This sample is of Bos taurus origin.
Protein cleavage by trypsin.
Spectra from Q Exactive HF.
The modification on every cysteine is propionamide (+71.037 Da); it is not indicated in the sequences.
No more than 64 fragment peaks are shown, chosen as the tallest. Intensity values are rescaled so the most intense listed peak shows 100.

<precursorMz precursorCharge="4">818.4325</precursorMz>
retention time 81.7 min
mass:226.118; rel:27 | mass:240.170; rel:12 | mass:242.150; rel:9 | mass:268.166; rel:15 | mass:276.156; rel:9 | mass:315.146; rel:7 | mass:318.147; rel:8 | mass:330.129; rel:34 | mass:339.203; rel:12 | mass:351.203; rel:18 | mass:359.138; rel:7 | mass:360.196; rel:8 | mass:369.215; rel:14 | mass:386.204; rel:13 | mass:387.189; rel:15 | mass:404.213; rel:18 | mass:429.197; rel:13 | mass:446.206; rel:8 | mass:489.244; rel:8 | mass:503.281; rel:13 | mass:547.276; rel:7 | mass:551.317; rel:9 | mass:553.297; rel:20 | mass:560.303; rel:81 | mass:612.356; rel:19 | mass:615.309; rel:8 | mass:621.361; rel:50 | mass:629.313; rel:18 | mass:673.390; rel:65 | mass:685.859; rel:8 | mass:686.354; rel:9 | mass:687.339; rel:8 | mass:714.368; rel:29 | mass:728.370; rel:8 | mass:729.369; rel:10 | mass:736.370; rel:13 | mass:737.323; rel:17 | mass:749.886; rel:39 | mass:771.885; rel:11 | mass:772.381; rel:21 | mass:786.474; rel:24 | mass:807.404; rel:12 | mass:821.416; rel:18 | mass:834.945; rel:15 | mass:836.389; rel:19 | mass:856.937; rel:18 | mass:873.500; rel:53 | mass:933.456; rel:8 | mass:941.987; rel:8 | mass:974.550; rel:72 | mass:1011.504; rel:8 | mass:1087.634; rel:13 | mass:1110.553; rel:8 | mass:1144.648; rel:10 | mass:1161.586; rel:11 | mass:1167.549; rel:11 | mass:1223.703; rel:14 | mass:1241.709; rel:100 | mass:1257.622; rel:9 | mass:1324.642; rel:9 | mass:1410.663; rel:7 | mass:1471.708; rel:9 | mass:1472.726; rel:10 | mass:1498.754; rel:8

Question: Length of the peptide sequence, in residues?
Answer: Residues: 31.

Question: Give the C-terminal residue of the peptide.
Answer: K (lysine).

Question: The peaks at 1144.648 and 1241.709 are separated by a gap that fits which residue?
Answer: They sit 97.061 apart, and that matches proline (P) (residue mass 97.053).

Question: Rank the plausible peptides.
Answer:
1) VDPQLVDGHLSYFLGAIGM(ox)PGLTSLIGVQEK [near certain, 99%]

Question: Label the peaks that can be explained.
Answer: int(PQ) 226.118; int(QL) 242.150; int(PGL) 268.166; y2 276.156; int(IGM(ox)) 318.147; int(PQL) 339.203; int(GM(ox)PG) 359.138; int(PGLT) 369.215; y3-H2O 386.204; y3-NH3 387.189; y3 404.213; y4 503.281; b5 553.297; y5 560.303; y12-H2O^2+ 612.356; y12^2+ 621.361; y6 673.390; y13-NH3^2+ 686.354; b13^2+ 736.370; y7 786.474; b15^2+ 821.416; y17-H2O^2+ 834.945; b16^2+ 856.937; y8 873.500; b18^2+ 941.987; y9 974.550; y10 1087.634; y11 1144.648; b11 1161.586; y12-H2O 1223.703; y12 1241.709; b12 1324.642; b13 1471.708
Probably co-isolated: DVDVWLWQLEGSSVVTM(ox)EGQR [z=3] - b3 330.129; y3 360.196; b4 429.197; y4 489.244; y6 737.323; y7 836.389